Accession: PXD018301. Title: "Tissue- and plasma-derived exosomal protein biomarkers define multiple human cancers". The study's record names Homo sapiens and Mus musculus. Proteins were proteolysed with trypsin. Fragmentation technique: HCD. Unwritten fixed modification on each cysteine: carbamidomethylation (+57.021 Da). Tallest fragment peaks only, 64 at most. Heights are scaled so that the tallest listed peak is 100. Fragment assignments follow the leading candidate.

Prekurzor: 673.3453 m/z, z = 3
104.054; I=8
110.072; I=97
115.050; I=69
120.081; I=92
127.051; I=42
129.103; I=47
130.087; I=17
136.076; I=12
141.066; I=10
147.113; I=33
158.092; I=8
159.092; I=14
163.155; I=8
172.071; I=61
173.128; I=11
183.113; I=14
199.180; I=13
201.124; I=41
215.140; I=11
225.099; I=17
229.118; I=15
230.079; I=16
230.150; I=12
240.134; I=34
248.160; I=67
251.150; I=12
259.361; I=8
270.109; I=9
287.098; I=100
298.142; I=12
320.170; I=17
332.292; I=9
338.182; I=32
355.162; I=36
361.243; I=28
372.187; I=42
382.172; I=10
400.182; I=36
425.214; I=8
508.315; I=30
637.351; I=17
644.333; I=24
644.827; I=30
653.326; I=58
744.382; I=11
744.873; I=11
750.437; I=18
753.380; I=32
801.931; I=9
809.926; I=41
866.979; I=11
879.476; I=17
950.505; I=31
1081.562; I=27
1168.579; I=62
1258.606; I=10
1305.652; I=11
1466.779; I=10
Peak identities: 147.113 -> y1 | 248.160 -> y2 | 361.243 -> y3 | 508.315 -> y4 | 637.351 -> y5 | 750.437 -> y6 | 879.476 -> y7 | 950.505 -> y8 | 1081.562 -> y9 | 1168.579 -> y10 | 1305.652 -> y11 | 653.326 -> y11^2 | 753.380 -> y13^2 | 809.926 -> y14^2 | 115.050 -> b2 | 172.071 -> b3 | 287.098 -> b4 | 400.182 -> b5 | 129.103 -> y1-H2O | 130.087 -> y1-NH3 | 230.150 -> y2-H2O | 644.333 -> y11-H2O^2 | 644.827 -> y11-NH3^2 | 744.382 -> y13-H2O^2 | 744.873 -> y13-NH3^2 | 382.172 -> b5-H2O | 372.187 -> a5 | 173.128 -> internal LS-CO | 183.113 -> internal LS-H2O | 201.124 -> internal LS | 215.140 -> internal IT | 225.099 -> internal HS | 229.118 -> internal DL | 230.079 -> internal GGD | 251.150 -> internal IH | 320.170 -> internal SIH-H2O | 338.182 -> internal SIH | 425.214 -> internal SIHS | 104.054 -> Imm-M | 110.072 -> Imm-H | 120.081 -> Imm-F
Assignment: GGGDLLSIHSMAELEFITK, probability 99%
Mods: none
Calculated mass: 2017.0190 Da
Mass error: -2.5 ppm
Explained intensity: 84%
Stretches of unproven order: S7-I8